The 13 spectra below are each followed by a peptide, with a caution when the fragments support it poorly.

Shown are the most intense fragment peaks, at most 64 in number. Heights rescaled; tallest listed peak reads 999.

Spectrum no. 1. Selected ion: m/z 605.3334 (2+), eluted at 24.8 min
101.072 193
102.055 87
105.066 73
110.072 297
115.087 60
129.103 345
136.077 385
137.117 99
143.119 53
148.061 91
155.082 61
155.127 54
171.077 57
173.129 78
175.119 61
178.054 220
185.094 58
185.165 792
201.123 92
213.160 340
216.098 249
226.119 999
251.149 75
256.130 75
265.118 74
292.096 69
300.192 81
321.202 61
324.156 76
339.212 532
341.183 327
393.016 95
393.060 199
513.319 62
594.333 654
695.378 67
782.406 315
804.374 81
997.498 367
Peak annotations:
mz,ion
155.127,y1 +K(+8.01)
339.212,y3 +PS
594.333,y6 +PGT
695.378,y7 +T
782.406,y8 +S
997.498,y10 +SQ
213.160,b2 +VL
300.192,b3 +S
137.117,y1-18
321.202,y3-18
185.165,a2
155.082,internal PG
173.129,internal LS-28
185.094,internal PS
201.123,internal LS
216.098,internal SQ
256.130,internal TPG
101.072,immonium Q
Proposed peptide: VLSQSTPGTPSK(+8.01)
Conf.: secure

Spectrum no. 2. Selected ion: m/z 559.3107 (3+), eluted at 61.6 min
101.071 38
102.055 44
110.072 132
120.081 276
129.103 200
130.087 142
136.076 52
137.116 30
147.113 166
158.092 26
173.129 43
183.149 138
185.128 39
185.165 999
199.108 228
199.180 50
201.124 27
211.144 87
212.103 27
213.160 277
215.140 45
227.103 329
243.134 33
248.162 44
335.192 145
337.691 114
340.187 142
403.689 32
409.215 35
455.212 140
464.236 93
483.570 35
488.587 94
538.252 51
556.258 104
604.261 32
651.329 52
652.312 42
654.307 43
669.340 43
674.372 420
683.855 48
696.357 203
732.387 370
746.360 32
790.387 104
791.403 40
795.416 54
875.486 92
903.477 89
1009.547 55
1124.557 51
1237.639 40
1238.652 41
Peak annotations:
mz,ion
147.113,y1 +K
248.162,y2 +T
335.192,y3 +S
464.236,y4 +E
674.372,y6 +PL
337.691,y6(2+)
683.855,y12(2+)
732.387,y13(2+) +P
213.160,b2 +LV
790.387,b7
903.477,b8 +I
129.103,y1-18
130.087,y1-17
185.165,a2
875.486,a8
183.149,internal PL-28
211.144,internal PL
215.140,internal TI
243.134,internal LE
340.187,internal PLE
102.055,immonium E
Proposed peptide: LVPELDTIVPLESTK + a sodium ion in place of a proton (+21.982 Da) (site open)
Conf.: probable

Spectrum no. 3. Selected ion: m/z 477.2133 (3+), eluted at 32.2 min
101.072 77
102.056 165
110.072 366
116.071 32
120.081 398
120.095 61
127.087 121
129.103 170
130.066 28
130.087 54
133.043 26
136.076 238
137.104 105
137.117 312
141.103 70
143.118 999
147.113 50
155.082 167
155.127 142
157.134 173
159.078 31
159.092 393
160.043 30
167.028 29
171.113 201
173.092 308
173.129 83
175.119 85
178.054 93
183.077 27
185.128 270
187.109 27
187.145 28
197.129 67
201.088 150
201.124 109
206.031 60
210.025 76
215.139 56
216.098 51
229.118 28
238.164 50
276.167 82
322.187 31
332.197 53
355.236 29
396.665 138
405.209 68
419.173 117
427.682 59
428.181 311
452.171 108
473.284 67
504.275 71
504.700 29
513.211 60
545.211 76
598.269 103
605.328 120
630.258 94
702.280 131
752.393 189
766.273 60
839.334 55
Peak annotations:
mz,ion
155.127,y1 +K(+8.01)
766.273,y6
452.171,y7(2+) +H
545.211,y8(2+) +W
630.258,y10(2+) +GI
171.113,b2 +AV
137.117,y1-18
238.164,y2-64
702.280,y6-64
839.334,y7-64
513.211,y8-64(2+)
143.118,a2
110.072,immonium H
133.043,immonium C(cam)
159.092,immonium W
Proposed peptide: AVGIWHC(+57.02)GSC(+57.02)M(+15.99)K(+8.01)
Conf.: outside chance

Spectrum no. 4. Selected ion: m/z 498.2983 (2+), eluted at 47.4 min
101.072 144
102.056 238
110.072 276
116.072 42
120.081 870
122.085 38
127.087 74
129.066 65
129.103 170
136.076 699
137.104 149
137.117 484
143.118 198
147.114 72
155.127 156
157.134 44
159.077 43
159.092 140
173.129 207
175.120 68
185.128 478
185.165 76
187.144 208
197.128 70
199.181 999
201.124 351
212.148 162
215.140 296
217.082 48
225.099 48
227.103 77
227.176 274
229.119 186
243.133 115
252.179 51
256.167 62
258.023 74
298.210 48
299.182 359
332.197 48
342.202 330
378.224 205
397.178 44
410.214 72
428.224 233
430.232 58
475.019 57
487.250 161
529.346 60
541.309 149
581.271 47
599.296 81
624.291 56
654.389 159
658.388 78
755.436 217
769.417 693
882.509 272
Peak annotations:
mz,ion
155.127,y1 +K(+8.01)
212.148,y2 +G
299.182,y3 +S
428.224,y4 +E
541.309,y5 +I
654.389,y6 +L
769.417,y7 +D
882.509,y8 +L
227.176,b2 +IL
342.202,b3 +D
137.117,y1-18
410.214,y4-18
199.181,a2
102.056,immonium E
Proposed peptide: ILDLIESGK(+8.01)
Conf.: secure

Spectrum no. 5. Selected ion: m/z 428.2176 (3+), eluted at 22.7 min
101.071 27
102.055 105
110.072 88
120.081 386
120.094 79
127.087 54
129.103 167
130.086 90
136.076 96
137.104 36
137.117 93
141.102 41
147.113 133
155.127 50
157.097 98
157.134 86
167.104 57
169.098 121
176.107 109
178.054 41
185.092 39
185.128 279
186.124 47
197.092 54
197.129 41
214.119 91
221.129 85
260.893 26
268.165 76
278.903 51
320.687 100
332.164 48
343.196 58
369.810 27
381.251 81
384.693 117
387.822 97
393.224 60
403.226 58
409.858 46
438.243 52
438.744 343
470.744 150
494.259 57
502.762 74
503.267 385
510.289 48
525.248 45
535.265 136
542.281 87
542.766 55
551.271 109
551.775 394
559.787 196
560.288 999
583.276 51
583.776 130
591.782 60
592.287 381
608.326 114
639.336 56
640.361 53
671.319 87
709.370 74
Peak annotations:
mz,ion
185.128,y1 +R(+10.01)
332.164,y2 +M(+15.99)
470.744,y7(2+)
535.265,y8(2+) +E
592.287,y9(2+) +N
214.119,b2 +VN
268.165,y2-64
381.251,y3-64
510.289,y4-64
639.336,y5-64
438.744,y7-64(2+)
503.267,y8-64(2+)
560.288,y9-64(2+)
583.276,y9-18(2+)
583.776,y9-17(2+)
197.092,b2-17
186.124,a2
102.055,immonium E
Proposed peptide: VNEAR(+10.01)EELM(+15.99)R(+10.01)
Conf.: secure

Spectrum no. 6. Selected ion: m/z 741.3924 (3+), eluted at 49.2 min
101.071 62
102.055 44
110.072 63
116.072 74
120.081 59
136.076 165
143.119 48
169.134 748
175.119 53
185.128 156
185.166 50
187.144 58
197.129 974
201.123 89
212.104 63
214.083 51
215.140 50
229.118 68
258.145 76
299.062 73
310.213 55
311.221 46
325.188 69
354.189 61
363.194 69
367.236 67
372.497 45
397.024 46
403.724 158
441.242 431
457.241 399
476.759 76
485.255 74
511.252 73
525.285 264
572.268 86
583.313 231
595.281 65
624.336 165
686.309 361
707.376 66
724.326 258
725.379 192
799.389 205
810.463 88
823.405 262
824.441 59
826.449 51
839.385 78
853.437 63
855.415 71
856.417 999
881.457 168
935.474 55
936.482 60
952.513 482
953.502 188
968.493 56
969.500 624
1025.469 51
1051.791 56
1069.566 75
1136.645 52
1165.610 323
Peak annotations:
mz,ion
175.119,y1 +R
725.379,y6
363.194,y6(2+)
824.441,y7 +V
881.457,y8 +G
968.493,y9 +S
953.502,b8
583.313,b10(2+) +LV
354.189,y6-18(2+)
403.724,y7-18(2+)
935.474,b8-18
525.285,b9-17(2+)
101.071,immonium Q
102.055,immonium E
110.072,immonium H
936.482,b8-18 13C
969.500,y9 13C
Proposed peptide: VQRDIPM(+15.99)PLVSSGVEHGNLR isolated at M+2
Conf.: uncertain

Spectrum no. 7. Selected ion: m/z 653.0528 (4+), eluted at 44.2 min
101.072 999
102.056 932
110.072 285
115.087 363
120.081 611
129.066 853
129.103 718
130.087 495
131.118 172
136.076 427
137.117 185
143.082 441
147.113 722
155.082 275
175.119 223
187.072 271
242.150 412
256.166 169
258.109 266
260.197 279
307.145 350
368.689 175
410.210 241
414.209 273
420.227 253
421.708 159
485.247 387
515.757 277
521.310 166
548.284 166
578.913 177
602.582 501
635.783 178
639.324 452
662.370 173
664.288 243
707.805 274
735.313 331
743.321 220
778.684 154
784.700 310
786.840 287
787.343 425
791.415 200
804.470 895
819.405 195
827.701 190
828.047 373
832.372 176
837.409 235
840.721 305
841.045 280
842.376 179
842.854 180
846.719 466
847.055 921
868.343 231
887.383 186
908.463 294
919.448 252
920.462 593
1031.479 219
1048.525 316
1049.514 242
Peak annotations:
mz,ion
147.113,y1 +K
260.197,y2 +L
521.310,y4 +NF
804.470,y7 +PSV
635.783,y11(2+)
664.288,y12(2+) +G
707.805,y13(2+) +S
743.321,y14(2+) +A
786.840,y15(2+) +S
784.700,y23(3+)
827.701,y24(3+) +E
846.719,y25(3+) +G
129.066,b2 +AG
258.109,b3 +E
485.247,b5 +AR
639.324,b7 +PG
368.689,b8(2+) +P
837.409,b9 +T
908.463,b10 +A
129.103,y1-18
130.087,y1-17
842.376,y16-18(2+)
842.854,y16-17(2+)
819.405,b9-18
410.210,b9-18(2+)
101.072,a2
155.082,internal PG
187.072,internal GE
414.209,internal GEAR
102.056,immonium E
120.081,immonium F
787.343,y15(2+) 13C
847.055,y25(3+) 13C
Proposed peptide: AGEARPGPTAESASGPSEDPSVNFLK and a calcium ion in place of two protons (+37.947 Da), position not fixed by the fragments
Conf.: probable

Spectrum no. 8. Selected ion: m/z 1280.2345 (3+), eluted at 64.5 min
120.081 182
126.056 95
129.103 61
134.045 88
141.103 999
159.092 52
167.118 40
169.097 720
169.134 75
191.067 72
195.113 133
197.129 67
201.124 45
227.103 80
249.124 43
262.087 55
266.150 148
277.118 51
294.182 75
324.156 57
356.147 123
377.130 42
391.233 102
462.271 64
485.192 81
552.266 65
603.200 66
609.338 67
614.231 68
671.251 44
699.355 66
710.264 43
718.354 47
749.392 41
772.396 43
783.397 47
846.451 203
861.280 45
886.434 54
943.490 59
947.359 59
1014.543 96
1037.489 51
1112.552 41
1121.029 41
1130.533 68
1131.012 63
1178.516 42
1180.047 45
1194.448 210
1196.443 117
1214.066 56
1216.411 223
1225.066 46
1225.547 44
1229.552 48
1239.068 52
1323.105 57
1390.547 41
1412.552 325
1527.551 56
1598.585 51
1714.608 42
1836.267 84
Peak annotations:
mz,ion
134.045,y1 +D
191.067,y2 +G
377.130,y4 +EG
710.264,y7 +EGF
861.280,y8 +E(+21.98)
1216.411,y11 +PEE
1412.552,y13 +PV
1527.551,y14 +D
1598.585,y15 +A
169.097,b2 +AP
266.150,b3 +P
462.271,b5 +PV
609.338,b6 +F
772.396,b7 +Y
886.434,b8 +N
1014.543,b9 +K
783.397,b14(2+)
1121.029,b19(2+)
1214.066,b21(2+) +AD
141.103,a2
167.118,internal PP-28
169.134,internal PV-28
195.113,internal PP
197.129,internal PV
227.103,internal PE
249.124,internal FE-28
262.087,internal TC(+57.02)
277.118,internal FE
294.182,internal PPV
324.156,internal PPE
356.147,internal PEE
391.233,internal PPPV
552.266,internal PPEID
718.354,internal PPVFYN
749.392,internal PVFYNK
120.081,immonium F
159.092,immonium W
Proposed peptide: APPPVFYNKPPEIDITC(+57.02)WDADPVPEEEEGFEGGD + a sodium ion in place of a proton (+21.982 Da) (site open)
Conf.: probable

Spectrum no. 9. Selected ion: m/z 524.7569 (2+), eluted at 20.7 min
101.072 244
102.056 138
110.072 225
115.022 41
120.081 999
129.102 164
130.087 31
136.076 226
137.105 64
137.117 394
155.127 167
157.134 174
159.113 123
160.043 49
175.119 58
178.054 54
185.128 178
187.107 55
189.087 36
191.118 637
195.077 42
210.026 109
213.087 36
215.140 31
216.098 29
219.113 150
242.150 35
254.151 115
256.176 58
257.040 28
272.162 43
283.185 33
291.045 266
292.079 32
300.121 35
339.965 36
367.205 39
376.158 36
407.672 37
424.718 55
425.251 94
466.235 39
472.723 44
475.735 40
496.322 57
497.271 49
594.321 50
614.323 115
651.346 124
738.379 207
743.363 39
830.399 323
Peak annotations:
mz,ion
155.127,y1 +K(+8.01)
256.176,y2 +T
614.323,y5 +TEQ
743.363,y6 +E
830.399,y7 +S
219.113,b2 +AF
137.117,y1-18
367.205,y3-17
191.118,a2
101.072,immonium Q
102.056,immonium E
120.081,immonium F
Proposed peptide: AFSETEQTK(+8.01)
Conf.: secure

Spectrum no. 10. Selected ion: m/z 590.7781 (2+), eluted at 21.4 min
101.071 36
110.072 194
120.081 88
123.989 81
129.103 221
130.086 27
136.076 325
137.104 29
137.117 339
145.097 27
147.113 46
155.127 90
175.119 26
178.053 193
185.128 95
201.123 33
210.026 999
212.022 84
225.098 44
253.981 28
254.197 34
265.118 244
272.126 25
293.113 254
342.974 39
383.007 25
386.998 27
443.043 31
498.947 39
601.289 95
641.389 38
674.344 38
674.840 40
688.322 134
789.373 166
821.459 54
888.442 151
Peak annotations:
mz,ion
185.128,y1 +R(+10.01)
601.289,y7
688.322,y8 +S
789.373,y9 +T
888.442,y10 +V
293.113,b2 +YE
265.118,a2
136.076,immonium Y
Proposed peptide: YEVTSGGGGTSR(+10.01)
Conf.: probable

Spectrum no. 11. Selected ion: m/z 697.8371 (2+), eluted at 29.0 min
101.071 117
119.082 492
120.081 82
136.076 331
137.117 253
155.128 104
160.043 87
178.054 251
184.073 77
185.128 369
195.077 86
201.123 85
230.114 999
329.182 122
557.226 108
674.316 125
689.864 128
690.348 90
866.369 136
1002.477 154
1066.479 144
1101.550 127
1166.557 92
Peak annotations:
mz,ion
185.128,y1 +R(+10.01)
866.369,y6
1066.479,y8 +TV
230.114,b2 +TQ
329.182,b3 +V
674.316,y5-64
1101.550,y9-64
201.123,internal VT
101.071,immonium Q
136.076,immonium Y
Proposed peptide: TQVTVQYM(+15.99)QDR(+10.01)
Conf.: uncertain

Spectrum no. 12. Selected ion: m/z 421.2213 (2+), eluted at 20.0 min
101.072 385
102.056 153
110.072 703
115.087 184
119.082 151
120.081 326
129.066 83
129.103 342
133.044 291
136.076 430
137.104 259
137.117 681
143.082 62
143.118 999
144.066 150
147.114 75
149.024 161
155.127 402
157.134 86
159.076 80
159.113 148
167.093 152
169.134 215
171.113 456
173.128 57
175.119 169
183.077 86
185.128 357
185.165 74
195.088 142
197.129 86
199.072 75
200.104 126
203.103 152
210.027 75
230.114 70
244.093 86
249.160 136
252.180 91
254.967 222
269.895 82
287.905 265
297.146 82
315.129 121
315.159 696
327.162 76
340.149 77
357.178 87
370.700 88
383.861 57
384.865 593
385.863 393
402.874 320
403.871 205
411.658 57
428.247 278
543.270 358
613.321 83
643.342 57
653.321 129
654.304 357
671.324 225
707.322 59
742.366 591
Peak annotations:
mz,ion
155.127,y1 +K(+8.01)
315.159,y2 +C(+57.02)
428.247,y3 +L
543.270,y4 +D
671.324,y5 +Q
742.366,y6 +A
171.113,b2 +VA
137.117,y1-18
297.146,y2-18
653.321,y5-18
654.304,y5-17
327.162,y5-18(2+)
143.118,a2
315.129,internal AQD
357.178,internal QDL
101.072,immonium Q
133.044,immonium C(cam)
Proposed peptide: VAQDLC(+57.02)K(+8.01)
Conf.: secure

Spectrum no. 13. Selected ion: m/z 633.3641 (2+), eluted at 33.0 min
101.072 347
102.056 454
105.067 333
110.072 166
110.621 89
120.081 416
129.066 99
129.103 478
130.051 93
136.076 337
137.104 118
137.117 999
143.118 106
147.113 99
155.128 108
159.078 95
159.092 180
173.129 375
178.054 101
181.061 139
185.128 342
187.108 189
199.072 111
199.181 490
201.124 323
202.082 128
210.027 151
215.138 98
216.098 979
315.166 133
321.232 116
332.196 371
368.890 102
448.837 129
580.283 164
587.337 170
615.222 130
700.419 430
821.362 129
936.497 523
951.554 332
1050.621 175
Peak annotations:
mz,ion
185.128,y1 +R(+10.01)
587.337,y5
700.419,y6 +L
951.554,y8 +DK(+8.01)
1050.621,y9 +V
216.098,b2 +SQ
315.166,b3 +V
199.072,b2-17
101.072,immonium Q
Proposed peptide: SQVDK(+8.01)LTLTSR(+10.01)
Conf.: secure

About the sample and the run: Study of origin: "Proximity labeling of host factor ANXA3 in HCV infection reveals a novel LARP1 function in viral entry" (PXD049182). Conditions of this sample: organism: Homo sapiens; hepatitis C virus; strain: Huh7.5; material: cell lysate streptavidin pull-down; extract: biotinylated proteins, streptavidin enrichment, in-gel trypsin digest. Enzyme used for proteolysis: trypsin. Recorded with HCD fragmentation (instrument: Q Exactive).